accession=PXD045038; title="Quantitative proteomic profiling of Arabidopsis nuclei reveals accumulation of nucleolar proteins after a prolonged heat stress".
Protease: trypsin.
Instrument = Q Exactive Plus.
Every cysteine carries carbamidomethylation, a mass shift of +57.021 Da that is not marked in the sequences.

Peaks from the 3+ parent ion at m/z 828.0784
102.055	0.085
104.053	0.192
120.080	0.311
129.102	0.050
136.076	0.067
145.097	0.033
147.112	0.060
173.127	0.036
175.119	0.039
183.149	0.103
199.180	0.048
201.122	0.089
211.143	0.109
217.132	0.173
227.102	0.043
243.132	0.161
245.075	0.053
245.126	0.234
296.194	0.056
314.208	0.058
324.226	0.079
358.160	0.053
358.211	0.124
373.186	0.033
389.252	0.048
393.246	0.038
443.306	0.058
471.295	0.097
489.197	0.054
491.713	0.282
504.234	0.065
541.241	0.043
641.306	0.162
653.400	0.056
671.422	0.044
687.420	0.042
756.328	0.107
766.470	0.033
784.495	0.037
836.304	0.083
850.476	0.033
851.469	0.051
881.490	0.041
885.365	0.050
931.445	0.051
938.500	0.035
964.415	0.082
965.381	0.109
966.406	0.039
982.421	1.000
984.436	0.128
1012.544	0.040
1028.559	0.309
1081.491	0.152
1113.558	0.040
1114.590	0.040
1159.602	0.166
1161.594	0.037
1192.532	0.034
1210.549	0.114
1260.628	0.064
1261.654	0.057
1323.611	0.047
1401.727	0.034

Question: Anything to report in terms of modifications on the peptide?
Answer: No modification to report.

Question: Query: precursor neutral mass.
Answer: 2481.213 Da, where the mass equals 3 times (m/z − 1.00728).

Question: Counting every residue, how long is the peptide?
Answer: The peptide has 21 residues.

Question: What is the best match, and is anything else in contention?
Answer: FPIISILEDMLEVPEDHNNEK (secure, 98%)

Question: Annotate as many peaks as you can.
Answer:
m/z 102.055: imm(E)
m/z 104.053: imm(M)
m/z 120.080: imm(F)
m/z 129.102: y1-H2O
m/z 147.112: y1
m/z 173.127: internal IS-CO
m/z 183.149: internal PI-CO
m/z 201.122: internal IS
m/z 211.143: internal PI
m/z 217.132: a2
m/z 227.102: internal PE
m/z 243.132: internal LE
m/z 245.075: internal ED
m/z 245.126: b2
m/z 296.194: internal IIS-H2O
m/z 314.208: internal IIS
m/z 324.226: internal PII
m/z 358.160: internal LED
m/z 358.211: b3
m/z 471.295: b4
m/z 489.197: internal LEDM
m/z 491.713: y8++
m/z 504.234: y4
m/z 541.241: y9++
m/z 641.306: y5
m/z 653.400: b6-H2O
m/z 756.328: y6
m/z 784.495: b7
m/z 885.365: y7
m/z 964.415: y8-H2O
m/z 965.381: y8-NH3
m/z 982.421: y8
m/z 1028.559: b9
m/z 1081.491: y9
m/z 1159.602: b10
m/z 1192.532: y10-H2O
m/z 1323.611: y11
m/z 1401.727: b12